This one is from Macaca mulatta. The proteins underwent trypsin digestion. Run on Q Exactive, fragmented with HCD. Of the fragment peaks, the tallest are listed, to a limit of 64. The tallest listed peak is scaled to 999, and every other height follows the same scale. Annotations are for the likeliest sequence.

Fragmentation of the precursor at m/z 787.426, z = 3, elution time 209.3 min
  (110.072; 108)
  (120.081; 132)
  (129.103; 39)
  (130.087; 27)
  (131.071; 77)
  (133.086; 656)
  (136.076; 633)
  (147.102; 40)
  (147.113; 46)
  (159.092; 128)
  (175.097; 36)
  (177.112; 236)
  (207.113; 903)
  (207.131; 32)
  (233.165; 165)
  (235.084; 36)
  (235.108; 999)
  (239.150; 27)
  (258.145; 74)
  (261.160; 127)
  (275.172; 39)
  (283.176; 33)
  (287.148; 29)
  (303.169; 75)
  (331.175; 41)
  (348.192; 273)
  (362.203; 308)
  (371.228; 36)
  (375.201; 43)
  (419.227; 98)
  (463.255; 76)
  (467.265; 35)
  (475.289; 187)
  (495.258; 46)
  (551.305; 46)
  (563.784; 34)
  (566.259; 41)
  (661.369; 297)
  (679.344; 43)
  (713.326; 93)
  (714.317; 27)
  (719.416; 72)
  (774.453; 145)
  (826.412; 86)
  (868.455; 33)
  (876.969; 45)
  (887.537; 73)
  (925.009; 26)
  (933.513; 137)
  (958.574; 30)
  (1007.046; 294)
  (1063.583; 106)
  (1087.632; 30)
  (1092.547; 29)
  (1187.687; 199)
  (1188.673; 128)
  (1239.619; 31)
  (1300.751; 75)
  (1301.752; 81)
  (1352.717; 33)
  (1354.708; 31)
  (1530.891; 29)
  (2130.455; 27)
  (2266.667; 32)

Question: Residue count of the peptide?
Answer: Number of residues: 20.

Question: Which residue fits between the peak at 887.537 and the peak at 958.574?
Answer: The gap comes to 71.037. The residue that fits is alanine (A), residue mass 71.037.

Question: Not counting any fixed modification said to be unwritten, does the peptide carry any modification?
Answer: No, nothing to report.

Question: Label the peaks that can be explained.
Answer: 147.113: y1 +K; 275.172: y2 +Q; 362.203: y3 +S; 475.289: y4 +L; 661.369: y5 +W; 774.453: y6 +I; 887.537: y7 +L; 958.574: y8 +A; 1187.687: y10 +TQ; 719.416: y12++ +HI; 876.969: y15++ +DEA; 933.513: y16++ +I; 1007.046: y17++ +F; 1063.583: y18++ +I; 235.108: b2 +AY; 348.192: b3 +I; 495.258: b4 +F; 129.103: y1-H2O; 130.087: y1-NH3; 258.145: y2-NH3; 868.455: y15-NH3++; 207.113: a2; 467.265: a4; 233.165: int. IF-CO; 261.160: int. IF; 110.072: Imm-H; 120.081: Imm-F; 136.076: Imm-Y; 159.092: Imm-W

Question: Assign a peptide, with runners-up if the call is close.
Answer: AYIFIDEAHITQALIWLSQK
Confidence: very high, 99%
Competing matches: none close

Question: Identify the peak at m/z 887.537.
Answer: At m/z 887.537 the ion is y7, which denotes the last 7 residues (LIWLSQK), charge 1+.